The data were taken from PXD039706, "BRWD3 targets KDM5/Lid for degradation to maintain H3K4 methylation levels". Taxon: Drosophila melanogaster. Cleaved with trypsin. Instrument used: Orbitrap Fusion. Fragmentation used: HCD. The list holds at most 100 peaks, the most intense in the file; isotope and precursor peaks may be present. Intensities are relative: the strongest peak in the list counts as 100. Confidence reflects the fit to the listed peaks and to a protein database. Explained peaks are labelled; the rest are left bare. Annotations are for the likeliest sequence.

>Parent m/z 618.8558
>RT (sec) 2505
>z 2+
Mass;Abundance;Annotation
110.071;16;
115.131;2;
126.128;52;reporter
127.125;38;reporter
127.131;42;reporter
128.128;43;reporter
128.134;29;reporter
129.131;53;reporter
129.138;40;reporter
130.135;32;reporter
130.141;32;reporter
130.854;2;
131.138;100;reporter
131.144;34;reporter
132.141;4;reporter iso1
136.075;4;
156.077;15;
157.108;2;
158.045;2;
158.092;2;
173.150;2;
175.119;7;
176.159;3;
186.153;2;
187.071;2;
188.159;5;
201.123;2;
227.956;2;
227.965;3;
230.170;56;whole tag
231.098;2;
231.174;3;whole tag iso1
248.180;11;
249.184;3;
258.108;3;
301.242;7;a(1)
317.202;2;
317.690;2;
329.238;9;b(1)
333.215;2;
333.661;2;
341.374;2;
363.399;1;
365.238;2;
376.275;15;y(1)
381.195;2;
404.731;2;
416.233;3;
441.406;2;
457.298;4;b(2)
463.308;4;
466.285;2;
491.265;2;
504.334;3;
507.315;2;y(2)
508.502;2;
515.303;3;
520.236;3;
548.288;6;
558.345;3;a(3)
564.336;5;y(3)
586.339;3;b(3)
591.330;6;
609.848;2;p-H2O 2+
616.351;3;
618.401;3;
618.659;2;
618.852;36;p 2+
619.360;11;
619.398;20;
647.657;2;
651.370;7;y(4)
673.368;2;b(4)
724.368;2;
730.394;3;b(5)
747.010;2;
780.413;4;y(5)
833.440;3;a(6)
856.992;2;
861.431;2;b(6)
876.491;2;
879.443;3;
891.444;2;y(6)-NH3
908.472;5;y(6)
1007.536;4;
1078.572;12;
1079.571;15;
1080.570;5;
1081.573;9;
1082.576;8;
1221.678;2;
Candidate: (tmt)-VQESGMK(tmt) - 99%
Intensity explained: 73%
Backbone bonds with an ion: 6 of 6
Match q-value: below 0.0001
Observed mass: 1235.697 Da
Order not shown by the fragments: none